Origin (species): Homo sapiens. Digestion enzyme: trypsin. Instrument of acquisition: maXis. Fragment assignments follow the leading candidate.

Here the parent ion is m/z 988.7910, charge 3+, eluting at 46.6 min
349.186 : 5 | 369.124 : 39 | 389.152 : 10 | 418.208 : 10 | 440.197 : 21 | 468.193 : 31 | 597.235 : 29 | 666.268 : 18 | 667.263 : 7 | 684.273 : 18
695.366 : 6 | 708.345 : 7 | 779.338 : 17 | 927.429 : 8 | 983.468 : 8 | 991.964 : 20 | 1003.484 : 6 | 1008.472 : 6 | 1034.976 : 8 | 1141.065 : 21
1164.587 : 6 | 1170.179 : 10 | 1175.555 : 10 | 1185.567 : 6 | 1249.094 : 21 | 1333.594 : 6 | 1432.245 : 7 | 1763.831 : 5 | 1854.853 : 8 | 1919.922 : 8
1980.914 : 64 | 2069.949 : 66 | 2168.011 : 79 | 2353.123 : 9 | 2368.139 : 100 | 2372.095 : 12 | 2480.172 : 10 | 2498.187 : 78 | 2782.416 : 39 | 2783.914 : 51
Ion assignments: 349.19 int. YGK, 369.12 b3, 389.15 int. C[Carbamidomethyl]VE, 440.20 a4, 468.19 b4, 597.24 b5, 666.27 b6-H2O, 684.27 b6, 708.35 y12++, 779.34 b7-H2O, 927.43 y15++, 983.47 b9, 1034.98 y17++, 1141.07 y19++, 1175.56 y20-H2O++, 1249.09 y21++, 2168.01 y18, 2368.14 y20, 2480.17 y21-NH3
First choice: [Glu->pyro-Glu]-EPC[Carbamidomethyl]VESLVSQYFQTVTDYGKDLM[Oxidation]EK, 0.40
Observed mass: 2963.351 Da